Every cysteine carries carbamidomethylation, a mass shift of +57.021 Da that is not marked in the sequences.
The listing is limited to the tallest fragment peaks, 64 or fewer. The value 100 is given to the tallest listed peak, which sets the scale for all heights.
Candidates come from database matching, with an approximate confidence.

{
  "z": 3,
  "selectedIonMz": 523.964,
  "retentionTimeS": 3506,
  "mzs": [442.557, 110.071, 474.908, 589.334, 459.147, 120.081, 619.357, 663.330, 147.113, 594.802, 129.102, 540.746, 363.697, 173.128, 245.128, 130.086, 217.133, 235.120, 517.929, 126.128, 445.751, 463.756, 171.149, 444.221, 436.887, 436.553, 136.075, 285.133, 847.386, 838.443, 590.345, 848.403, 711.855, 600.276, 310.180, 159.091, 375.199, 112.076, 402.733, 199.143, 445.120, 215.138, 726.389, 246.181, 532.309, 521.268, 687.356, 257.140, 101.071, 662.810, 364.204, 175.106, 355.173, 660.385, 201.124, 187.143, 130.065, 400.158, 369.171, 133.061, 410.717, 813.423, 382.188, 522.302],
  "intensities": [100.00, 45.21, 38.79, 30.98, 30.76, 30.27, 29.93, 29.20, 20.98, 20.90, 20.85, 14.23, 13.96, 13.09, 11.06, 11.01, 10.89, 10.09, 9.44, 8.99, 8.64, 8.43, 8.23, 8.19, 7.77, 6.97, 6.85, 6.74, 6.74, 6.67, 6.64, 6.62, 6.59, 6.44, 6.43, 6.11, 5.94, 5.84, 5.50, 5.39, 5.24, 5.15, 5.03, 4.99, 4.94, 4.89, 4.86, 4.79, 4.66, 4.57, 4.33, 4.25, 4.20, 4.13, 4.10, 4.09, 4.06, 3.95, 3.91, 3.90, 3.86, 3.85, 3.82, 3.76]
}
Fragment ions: nothing assigned
ID: unknown
Precursor neutral mass: 1568.870 Da

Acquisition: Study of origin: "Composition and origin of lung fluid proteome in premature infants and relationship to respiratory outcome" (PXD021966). Sample origin: Homo sapiens. Proteolysis was carried out with trypsin. Mass spectrometer Q Exactive, fragmentation HCD.